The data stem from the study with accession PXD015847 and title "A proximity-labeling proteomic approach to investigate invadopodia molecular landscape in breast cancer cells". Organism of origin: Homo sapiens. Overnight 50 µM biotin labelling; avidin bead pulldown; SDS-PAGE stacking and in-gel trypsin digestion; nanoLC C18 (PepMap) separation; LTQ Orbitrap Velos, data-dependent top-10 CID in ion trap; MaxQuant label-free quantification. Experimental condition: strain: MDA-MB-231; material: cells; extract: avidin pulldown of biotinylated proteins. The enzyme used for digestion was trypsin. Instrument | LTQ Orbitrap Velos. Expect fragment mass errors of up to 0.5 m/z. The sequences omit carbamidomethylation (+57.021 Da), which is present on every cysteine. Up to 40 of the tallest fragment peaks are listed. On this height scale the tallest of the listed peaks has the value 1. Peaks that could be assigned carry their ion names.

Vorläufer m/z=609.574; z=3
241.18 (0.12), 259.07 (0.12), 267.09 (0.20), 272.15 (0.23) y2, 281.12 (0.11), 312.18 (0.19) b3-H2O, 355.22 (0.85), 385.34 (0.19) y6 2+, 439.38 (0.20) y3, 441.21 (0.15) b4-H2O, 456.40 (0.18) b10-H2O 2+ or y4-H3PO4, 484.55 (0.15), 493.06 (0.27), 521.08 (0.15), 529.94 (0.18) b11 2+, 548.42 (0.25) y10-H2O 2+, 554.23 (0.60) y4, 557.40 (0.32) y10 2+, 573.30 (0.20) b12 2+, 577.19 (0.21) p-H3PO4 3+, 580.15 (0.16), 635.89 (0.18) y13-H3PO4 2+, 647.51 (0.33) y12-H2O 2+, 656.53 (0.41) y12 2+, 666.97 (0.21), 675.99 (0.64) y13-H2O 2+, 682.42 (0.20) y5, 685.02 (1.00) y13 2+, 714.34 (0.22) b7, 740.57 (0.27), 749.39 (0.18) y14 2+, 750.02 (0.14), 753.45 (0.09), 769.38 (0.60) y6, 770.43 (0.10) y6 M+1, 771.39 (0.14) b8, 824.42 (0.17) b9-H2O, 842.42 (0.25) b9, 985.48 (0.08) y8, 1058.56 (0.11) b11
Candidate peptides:
* EAEEGPTGASESQDS[+79.9663]PR, 98%
Mods: phosphorylation on S15
Chemical formula: C68H108N21O36P
Explained intensity: 73%
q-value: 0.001
Protein match: SH3 and PX domain-containing protein 2A (SH3PXD2A, Q5TCZ1)
Protein positions: 533-549
Residues whose order the peaks leave open: E1-E3, P6-T7, S10-E11, P16-R17